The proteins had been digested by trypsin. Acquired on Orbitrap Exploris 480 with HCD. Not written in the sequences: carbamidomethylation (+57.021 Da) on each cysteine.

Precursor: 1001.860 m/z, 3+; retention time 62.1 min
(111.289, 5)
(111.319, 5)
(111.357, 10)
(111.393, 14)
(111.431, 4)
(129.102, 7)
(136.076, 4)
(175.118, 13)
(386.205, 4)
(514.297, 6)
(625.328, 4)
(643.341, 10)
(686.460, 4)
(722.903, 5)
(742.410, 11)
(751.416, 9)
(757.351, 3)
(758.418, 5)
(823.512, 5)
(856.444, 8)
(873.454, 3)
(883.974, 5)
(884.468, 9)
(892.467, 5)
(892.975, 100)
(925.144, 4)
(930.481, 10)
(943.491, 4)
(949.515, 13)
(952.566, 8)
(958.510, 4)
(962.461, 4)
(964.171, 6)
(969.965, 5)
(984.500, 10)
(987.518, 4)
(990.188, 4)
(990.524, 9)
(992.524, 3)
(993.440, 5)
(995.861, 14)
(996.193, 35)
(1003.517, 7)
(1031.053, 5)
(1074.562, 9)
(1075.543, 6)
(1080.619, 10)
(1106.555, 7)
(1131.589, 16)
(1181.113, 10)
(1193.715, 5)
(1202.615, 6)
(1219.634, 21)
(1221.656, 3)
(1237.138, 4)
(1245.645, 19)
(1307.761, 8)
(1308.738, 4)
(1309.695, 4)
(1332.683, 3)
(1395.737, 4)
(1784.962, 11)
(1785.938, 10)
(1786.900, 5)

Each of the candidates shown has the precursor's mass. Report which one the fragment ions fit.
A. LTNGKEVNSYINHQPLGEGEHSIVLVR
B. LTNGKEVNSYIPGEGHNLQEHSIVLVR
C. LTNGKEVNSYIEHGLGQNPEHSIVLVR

B, i.e. LTNGKEVNSYIPGEGHNLQEHSIVLVR. b and y ion matches: 22 for A, 26 for B and 21 for C.

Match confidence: confident
Explained peaks:
m/z 136.076: immonium Y
m/z 175.118: y1
m/z 386.205: b4
m/z 514.297: b5
m/z 625.328: b6-H2O
m/z 643.341: b6
m/z 686.460: y6
m/z 722.903: y12^2+
m/z 742.410: b7
m/z 751.416: y13^2+
m/z 823.512: y7
m/z 856.444: b8
m/z 883.974: y16-H2O^2+
m/z 884.468: y16-NH3^2+
m/z 892.467: y24^3+
m/z 892.975: y16^2+
m/z 930.481: y25^3+
m/z 943.491: b9
m/z 949.515: y17^2+
m/z 952.566: y8
m/z 964.171: y26^3+
m/z 995.861: precursor-H2O^3+
m/z 996.193: precursor-NH3^3+
m/z 1031.053: y18^2+
m/z 1074.562: y19^2+
m/z 1080.619: y9
m/z 1106.555: b10
m/z 1131.589: y20^2+
m/z 1181.113: y21^2+
m/z 1193.715: y10
m/z 1202.615: b11-NH3
m/z 1219.634: b11
m/z 1237.138: y22-NH3^2+
m/z 1245.645: y22^2+
m/z 1307.761: y11
m/z 1309.695: y23^2+
m/z 1784.962: y16